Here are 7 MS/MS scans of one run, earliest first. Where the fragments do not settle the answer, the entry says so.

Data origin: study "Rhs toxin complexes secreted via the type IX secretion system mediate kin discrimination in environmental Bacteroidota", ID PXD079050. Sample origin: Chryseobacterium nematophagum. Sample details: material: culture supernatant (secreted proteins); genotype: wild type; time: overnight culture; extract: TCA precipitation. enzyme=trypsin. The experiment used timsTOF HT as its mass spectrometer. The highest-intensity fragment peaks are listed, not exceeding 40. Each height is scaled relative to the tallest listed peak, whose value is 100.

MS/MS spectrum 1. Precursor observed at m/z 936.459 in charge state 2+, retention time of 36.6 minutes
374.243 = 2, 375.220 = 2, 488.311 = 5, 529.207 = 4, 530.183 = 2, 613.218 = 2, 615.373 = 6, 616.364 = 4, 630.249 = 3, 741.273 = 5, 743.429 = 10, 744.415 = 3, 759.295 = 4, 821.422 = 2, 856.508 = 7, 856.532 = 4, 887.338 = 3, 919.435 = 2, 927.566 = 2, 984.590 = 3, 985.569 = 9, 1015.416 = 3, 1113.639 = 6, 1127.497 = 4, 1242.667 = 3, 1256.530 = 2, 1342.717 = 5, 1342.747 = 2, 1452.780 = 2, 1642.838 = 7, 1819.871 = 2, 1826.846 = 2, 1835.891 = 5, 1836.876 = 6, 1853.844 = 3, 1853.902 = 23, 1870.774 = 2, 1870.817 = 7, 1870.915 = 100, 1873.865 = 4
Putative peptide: NDNGQTEQGALQQLN[Deamidated]IK
How sure: 0.75
Lower-ranked matches: NDNGQTEQGALQQ[Deamidated]LNIK (prob. 0.10)
Matched peaks for the first candidate: 375.220: y3; 488.311: y4; 529.207: b5; 613.218: b6-NH3; 616.364: y5; 630.249: b6; 741.273: b7-H2O; 744.415: y6; 759.295: b7; 887.338: b8; 985.569: y9; 1015.416: b10; 1113.639: y10; 1242.667: y11; 1256.530: b12; 1642.838: y15

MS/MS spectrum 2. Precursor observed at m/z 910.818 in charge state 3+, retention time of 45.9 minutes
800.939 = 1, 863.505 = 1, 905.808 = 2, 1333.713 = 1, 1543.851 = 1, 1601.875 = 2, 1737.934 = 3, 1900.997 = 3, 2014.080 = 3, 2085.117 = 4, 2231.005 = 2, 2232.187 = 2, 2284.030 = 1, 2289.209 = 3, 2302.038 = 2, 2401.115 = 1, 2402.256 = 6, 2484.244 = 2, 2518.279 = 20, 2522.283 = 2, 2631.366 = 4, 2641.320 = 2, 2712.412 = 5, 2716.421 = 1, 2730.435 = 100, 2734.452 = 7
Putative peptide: VIDNGFAIYHGPINQ[Deamidated]NLKFENVVK
How sure: 0.40
Lower-ranked matches: VIDNGFAIYHGPIN[Deamidated]QNLKFENVVK (prob. 0.30); VIDNGFAIYHGPINQN[Deamidated]LKFENVVK (prob. 0.30)
Protein: 1-phosphatidylinositol phosphodiesterase (D1632_04085, A0A3M7LGE2)
Matched peaks for the first candidate: 800.939: y14 2+; 863.505: y7; 1333.713: y11; 1543.851: y13; 1737.934: y15; 1900.997: y16; 2014.080: y17; 2085.117: y18; 2232.187: y19; 2289.209: y20; 2518.279: y22; 2631.366: y23; 2730.435: prec

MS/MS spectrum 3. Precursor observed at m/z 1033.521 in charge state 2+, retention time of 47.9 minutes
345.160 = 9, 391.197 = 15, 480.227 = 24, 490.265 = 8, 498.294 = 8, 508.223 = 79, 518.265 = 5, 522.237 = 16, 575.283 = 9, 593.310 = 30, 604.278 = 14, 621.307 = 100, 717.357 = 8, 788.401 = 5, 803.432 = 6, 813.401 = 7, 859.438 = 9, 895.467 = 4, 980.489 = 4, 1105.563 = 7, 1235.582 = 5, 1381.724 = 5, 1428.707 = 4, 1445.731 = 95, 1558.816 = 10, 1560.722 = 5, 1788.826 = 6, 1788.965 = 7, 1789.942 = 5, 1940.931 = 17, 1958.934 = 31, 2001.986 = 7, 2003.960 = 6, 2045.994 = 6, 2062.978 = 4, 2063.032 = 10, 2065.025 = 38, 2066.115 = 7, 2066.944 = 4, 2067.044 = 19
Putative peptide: MVNYIPIEGM[Oxidation]VSQ[Deamidated]NVLNK
How sure: 0.30
Lower-ranked matches: MVNYIPIEGM[Oxidation]VSQNVLN[Deamidated]K (prob. 0.25); MVNYIPIEGM[Oxidation]VSQN[Deamidated]VLNK (prob. 0.25)
Matched peaks for the first candidate: 345.160: b3; 391.197: int NYI; 480.227: a4; 490.265: int VNYI; 508.223: b4; 593.310: a5; 604.278: b5-NH3; 621.307: b5; 803.432: y7; 1428.707: y13-NH3; 1445.731: y13; 1558.816: y14

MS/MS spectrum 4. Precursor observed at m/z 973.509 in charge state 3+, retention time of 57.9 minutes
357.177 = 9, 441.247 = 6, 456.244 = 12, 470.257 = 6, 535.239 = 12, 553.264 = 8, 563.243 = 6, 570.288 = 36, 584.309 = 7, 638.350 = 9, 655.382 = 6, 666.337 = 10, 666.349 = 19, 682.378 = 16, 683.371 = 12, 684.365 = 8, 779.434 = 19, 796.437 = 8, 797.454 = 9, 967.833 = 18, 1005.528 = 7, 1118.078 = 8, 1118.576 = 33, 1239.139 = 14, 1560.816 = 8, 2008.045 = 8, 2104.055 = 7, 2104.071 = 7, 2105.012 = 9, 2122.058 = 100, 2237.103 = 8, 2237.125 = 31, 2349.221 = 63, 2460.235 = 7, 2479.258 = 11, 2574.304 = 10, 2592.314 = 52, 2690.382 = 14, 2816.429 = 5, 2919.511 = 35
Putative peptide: LNVNELINGNYLISLDLDN[Deamidated]GQKVTEK isolated at M+1
How sure: 0.80
Lower-ranked matches: -
Matched peaks: 357.177: int NEL; 441.247: b4; 456.244: int VNEL; 470.257: int NELI; 553.264: b5-NH3; 570.288: b5; 666.349: b6-NH3; 683.371: b6; 779.434: b7-NH3; 1118.078: y20 2+; 1118.576: y20 2+ 13C; 1239.139: y22 2+; 1560.816: y14; 2104.055: y19-H2O; 2122.058: y19; 2460.235: y22-NH3; 2574.304: y23-NH3; 2690.382: y24

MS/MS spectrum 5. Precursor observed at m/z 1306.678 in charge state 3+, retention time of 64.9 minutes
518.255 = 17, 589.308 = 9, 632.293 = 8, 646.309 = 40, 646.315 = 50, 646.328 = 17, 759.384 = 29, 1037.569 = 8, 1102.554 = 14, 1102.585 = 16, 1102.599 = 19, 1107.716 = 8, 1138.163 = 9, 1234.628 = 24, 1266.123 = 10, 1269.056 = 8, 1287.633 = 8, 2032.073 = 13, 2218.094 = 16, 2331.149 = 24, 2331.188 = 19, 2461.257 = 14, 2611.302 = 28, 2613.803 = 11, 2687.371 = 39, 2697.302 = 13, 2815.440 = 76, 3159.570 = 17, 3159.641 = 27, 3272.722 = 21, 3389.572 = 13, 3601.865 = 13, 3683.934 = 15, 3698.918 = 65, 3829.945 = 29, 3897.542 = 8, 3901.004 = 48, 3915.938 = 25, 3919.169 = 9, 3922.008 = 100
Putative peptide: RVLNALQQNIANYEQQ[Deamidated]FGEIKEVEPFVLGASNVQA
How sure: 0.25
Lower-ranked matches: RVLNALQQNIANYEQ[Deamidated]QFGEIKEVEPFVLGASNVQA (prob. 0.25); RVLNALQQNIAN[Deamidated]YEQQFGEIKEVEPFVLGASNVQA (prob. 0.15)
Matched peaks for the first candidate: 518.255: y5; 646.315: y7; 759.384: y8; 1037.569: b9; 1102.585: y11; 2218.094: b19; 2331.188: b20; 2687.371: b23; 2697.302: y24; 3159.641: b27; 3272.722: b28; 3601.865: b32; 3683.934: b33-NH3

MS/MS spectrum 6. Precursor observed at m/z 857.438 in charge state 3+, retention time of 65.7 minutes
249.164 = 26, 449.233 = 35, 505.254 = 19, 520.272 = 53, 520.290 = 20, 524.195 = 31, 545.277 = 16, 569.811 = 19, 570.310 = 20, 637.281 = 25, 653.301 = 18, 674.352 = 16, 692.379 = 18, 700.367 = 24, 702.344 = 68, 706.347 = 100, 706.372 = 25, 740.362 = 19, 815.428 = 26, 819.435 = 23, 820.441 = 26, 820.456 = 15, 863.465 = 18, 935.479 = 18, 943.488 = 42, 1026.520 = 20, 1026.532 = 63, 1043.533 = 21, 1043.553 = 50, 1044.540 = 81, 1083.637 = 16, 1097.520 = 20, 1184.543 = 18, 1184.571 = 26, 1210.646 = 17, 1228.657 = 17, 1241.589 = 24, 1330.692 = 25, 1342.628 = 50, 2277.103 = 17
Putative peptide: YLGPN[Deamidated]GVLQTLATGSYDIWANTSK
How sure: 0.95
Lower-ranked matches: -
Molecular formula: C116H176N28O38
Calculated monoisotopic mass: 2569.2700 Da
Intensity explained: 54%
Backbone bonds with an ion: 12 of 23
Matched peaks: 449.233: y4; 520.272: y5; 674.352: a7; 702.344: b7; 706.347: y6; 815.428: b8; 819.435: y7; 943.488: b9; 1026.520: b10-H2O; 1044.540: b10; 1097.520: y9; 1184.571: y10; 1210.646: b12-H2O; 1228.657: b12; 1241.589: y11; 1342.628: y12; 2277.103: y22-NH3

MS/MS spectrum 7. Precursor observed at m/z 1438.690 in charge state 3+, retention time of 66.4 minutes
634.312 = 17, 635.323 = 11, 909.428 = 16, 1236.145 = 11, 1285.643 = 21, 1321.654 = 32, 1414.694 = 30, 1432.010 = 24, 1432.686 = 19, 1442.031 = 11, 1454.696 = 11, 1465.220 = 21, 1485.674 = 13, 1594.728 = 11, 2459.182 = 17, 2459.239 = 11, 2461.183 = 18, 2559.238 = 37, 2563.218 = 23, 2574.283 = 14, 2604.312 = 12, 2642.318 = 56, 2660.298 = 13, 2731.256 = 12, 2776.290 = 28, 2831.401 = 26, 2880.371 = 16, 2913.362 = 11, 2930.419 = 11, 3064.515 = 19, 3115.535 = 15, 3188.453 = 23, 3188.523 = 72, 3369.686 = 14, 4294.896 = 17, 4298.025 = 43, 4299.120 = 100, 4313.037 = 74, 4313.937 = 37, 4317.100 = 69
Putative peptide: unidentified